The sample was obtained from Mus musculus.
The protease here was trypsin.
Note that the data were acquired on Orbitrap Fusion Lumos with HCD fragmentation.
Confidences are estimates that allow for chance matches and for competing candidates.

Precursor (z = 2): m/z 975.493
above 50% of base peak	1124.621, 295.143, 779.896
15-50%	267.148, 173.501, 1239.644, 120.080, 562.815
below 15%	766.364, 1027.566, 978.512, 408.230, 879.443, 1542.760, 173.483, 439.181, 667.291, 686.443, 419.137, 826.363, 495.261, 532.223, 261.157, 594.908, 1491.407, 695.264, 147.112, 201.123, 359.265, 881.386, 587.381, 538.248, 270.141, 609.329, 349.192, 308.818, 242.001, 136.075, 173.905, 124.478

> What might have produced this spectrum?
FFLSSEDPPEDVEVIVK
Confidence in the match: 99%

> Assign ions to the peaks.
1124.621: y_10, 295.143: b_2, 267.148: a_2, 1239.644: y_11, 120.080: imm F, 562.815: y_10^2, 1027.566: y_9, 408.230: b_3, 1542.760: y_14, 439.181: internal EDPP, 667.291: internal PPEDVE, 686.443: y_6, 826.363: b_7, 495.261: b_4, 261.157: internal FL, 147.112: y_1, 201.123: internal LS, 359.265: y_3, 587.381: y_5, 538.248: internal PPEDV

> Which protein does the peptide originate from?
Apoptotic protease-activating factor 1 (Apaf1, O88879), residues 786 to 802.

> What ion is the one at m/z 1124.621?
The ion y_10 accounts for m/z 1124.621: the last 10 residues (PPEDVEVIVK), charge 1+.